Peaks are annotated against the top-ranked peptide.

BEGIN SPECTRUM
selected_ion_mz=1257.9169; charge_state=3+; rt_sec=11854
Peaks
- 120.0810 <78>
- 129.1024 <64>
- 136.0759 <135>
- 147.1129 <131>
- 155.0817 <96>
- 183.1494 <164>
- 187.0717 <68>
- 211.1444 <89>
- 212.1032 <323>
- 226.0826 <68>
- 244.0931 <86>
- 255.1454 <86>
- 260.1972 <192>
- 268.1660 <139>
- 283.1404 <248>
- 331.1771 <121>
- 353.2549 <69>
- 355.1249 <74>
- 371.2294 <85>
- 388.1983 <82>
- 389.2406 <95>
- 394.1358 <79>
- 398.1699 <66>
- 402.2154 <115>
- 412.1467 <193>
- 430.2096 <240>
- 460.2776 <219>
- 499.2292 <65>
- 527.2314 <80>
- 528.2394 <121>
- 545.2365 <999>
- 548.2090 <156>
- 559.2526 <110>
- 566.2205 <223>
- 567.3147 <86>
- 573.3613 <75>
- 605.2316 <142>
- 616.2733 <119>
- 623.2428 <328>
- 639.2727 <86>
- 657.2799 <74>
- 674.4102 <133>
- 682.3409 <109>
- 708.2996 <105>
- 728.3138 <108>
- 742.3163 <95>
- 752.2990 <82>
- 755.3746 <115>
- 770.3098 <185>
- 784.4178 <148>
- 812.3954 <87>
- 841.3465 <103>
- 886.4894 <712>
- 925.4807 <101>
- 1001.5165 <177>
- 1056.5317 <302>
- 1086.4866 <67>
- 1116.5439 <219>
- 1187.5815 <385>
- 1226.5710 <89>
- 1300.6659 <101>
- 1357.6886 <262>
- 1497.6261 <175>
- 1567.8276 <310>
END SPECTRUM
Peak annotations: 147.1129 [y1 +K]; 260.1972 [y2 +L]; 389.2406 [y3 +E]; 460.2776 [y4 +A]; 573.3613 [y5 +L]; 674.4102 [y6 +T]; 886.4894 [y8 +PD]; 1001.5165 [y9 +D]; 1116.5439 [y10 +D]; 1187.5815 [y11 +A]; 1300.6659 [y12 +L]; 1357.6886 [y13 +G]; 1567.8276 [y15 +PL]; 784.4178 [y15++]; 1056.5317 [y21++]; 226.0826 [b3 +AN(-17.03)G]; 355.1249 [b4 +E]; 412.1467 [b5 +G]; 566.2205 [b7 +PG]; 623.2428 [b8 +G]; 770.3098 [b9 +F]; 841.3465 [b10 +A]; 1497.6261 [b16]; 129.1024 [y1-H2O]; 371.2294 [y3-H2O]; 394.1358 [b5-H2O]; 548.2090 [b7-H2O]; 605.2316 [b8-H2O]; 752.2990 [b9-H2O]; 742.3163 [a9]; 155.0817 [internal GP]; 183.1494 [internal PL-CO]; 187.0717 [internal GE]; 211.1444 [internal PL]; 212.1032 [internal GPG]; 244.0931 [internal QD]; 268.1660 [internal PLG]; 283.1404 [internal PGGA]; 430.2096 [internal PGGFA]; 545.2365 [internal PGGAFD]; 559.2526 [internal PGGFAE]; 567.3147 [internal PLGLAD]; 120.0810 [F immonium]; 136.0759 [Y immonium]
Assignment: AN(-17.03)GEGPGGFAEGQDNLYPGGAFDPLGLADDPDTLAELK [medium]

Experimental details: Species: Chlorella vulgaris. Pellets bead-homogenised in TRIS/NaCl/TCEP buffer with CHAPS rinse; acetone precipitation, TCEP reduction, iodoacetamide alkylation, trypsin digestion, C18 stage-tip desalting; nano-LC reversed-phase C18 245 min gradient on Q Exactive, DDA Top10 HCD, label-free. Recorded for this sample: material: whole cells; treatment: spark discharge; extract: pellet; time: directly processed. Protease: trypsin. Instrument: Q Exactive (fragmentation by HCD).